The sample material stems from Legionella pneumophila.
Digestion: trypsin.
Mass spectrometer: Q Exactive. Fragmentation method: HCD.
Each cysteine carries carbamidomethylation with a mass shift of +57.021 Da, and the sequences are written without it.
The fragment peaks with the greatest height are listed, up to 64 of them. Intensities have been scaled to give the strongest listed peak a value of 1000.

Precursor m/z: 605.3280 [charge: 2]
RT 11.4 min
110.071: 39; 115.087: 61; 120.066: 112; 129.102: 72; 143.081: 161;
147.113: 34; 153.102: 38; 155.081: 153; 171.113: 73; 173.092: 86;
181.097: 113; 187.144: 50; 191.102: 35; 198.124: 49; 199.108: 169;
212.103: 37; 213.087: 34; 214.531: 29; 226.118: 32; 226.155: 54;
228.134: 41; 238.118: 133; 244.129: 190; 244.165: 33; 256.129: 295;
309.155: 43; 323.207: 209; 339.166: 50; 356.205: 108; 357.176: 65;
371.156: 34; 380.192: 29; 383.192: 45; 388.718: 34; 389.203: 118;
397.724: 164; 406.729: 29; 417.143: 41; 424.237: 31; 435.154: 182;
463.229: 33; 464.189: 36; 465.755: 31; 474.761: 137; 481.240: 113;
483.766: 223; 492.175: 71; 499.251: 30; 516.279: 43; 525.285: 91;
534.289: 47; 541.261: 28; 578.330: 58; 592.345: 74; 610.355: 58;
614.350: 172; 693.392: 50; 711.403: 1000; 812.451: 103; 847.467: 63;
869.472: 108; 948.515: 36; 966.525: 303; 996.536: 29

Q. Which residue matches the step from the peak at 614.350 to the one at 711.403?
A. The gap is 97.053, which matches proline (P), residue mass 97.053.

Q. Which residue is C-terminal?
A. T = threonine.

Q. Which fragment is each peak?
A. {"120.07": "y1 +T", "191.10": "y2 +A", "389.20": "y4 +PT", "614.35": "y6 +PK", "711.40": "y7 +P", "356.21": "y7^2+", "812.45": "y8 +T", "406.73": "y8^2+", "869.47": "y9 +G", "966.53": "y10 +P", "483.77": "y10^2+", "534.29": "y11^2+ +T", "143.08": "b2 +AA", "244.13": "b3 +T", "499.25": "b6 +PGT", "173.09": "y2-18", "693.39": "y7-18", "397.72": "y8-18^2+", "948.52": "y10-18", "474.76": "y10-18^2+", "525.29": "y11-18^2+", "226.12": "b3-18", "380.19": "b5-18", "481.24": "b6-18", "115.09": "a2", "155.08": "internal-PG", "171.11": "internal-TP-28", "181.10": "internal-TP-18", "199.11": "internal-TP", "226.16": "internal-PK", "238.12": "internal-TPG-18", "256.13": "internal-TPG", "323.21": "internal-PPK", "357.18": "internal-TPGT", "578.33": "internal-PGTPPK", "592.35": "internal-PPKPTA"}

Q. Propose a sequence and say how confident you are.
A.
- AATPGTPPKPTAT - 99%

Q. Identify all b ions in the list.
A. b2, b3 and b6.

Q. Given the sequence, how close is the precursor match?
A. Compared with the calculated m/z (605.3273), the error amounts to +1.1 ppm.

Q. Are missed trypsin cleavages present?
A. No.

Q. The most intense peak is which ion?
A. m/z 711.403 is due to y7, that is, the last 7 residues (PPKPTAT), charge 1+.